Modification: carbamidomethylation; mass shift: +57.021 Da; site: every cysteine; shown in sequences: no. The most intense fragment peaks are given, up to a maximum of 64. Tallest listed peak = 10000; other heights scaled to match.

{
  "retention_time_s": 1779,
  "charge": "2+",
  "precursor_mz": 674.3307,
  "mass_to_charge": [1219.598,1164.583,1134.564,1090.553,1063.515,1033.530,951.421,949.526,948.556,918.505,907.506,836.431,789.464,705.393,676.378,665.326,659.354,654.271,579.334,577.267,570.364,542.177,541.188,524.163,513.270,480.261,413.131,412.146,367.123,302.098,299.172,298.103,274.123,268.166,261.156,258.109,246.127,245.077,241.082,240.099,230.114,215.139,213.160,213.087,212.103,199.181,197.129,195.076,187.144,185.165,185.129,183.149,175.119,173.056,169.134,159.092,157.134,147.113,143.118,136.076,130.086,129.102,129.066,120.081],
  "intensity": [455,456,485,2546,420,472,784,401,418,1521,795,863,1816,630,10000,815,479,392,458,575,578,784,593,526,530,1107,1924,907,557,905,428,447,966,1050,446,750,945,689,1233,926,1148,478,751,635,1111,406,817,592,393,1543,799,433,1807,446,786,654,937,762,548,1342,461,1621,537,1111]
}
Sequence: QEGDELPVSAFR, probability 99%
Formula: C58H90N16O21 | Calculated monoisotopic mass: 1346.6466 Da | Error: +0.2 ppm | Share of listed intensity explained: 57% | Bonds covered: 8 of 11 | Neutral mass: 1346.647 Da | Residues the ladder does not order: P7-V8, S9-F11
Ions assigned:
676.378,y6
1090.553,y10
413.131,b4-NH3
789.464,y7
175.119,y1
918.505,y8
241.082,b2-NH3
230.114,a2
120.081,F immonium
480.261,y4
240.099,b2-H2O
412.146,b4-H2O
302.098,internal-EGD
197.129,internal-PV
665.326,prec-H2O²⁺
169.134,internal-PV-CO
542.177,b5-NH3
258.109,b2
245.077,internal-DE
541.188,b5-H2O
659.354,y6-NH3
1033.530,y9
1219.598,y11
298.103,b3-NH3
173.056,internal-GD
654.271,b6-H2O

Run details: The protein sample was treated with trypsin for digestion. The instrument was Q Exactive HF, and the fragmentation method was HCD.